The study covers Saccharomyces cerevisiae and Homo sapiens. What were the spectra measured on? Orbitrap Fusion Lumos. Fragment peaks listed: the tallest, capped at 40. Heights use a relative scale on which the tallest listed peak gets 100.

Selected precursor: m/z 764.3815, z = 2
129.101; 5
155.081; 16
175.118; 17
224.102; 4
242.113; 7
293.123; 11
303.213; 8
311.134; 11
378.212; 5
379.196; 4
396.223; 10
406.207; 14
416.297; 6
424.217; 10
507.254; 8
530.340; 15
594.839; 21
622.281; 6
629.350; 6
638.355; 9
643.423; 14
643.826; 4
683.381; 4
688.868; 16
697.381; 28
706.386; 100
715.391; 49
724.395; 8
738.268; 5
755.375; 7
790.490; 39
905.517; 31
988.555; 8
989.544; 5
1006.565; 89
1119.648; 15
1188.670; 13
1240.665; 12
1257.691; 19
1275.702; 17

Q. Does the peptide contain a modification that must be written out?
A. Yes, report phosphorylation on S4.

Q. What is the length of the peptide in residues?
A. Residue count: 13.

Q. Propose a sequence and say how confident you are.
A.
#1 GPSS[Phospho]ITDFLNLKR: 99%

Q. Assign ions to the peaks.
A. b2 at 155.081, y1 at 175.118, b3-H2O at 224.102, b3 at 242.113, y2 at 303.213, b4-H3PO4 at 311.134, y3 at 416.297, b5-H3PO4 at 424.217, y4 at 530.340, y10-H3PO4^2 at 594.839, y11-H3PO4^2 at 638.355, y5 at 643.423, y10^2 at 643.826, precursor-H3PO4^2 at 715.391, b7 at 738.268, precursor-H2O^2 at 755.375, y6 at 790.490, y7 at 905.517, y8-H2O at 988.555, y8-NH3 at 989.544, y8 at 1006.565, y9 at 1119.648, y10-H3PO4 at 1188.670, y11-H3PO4 at 1275.702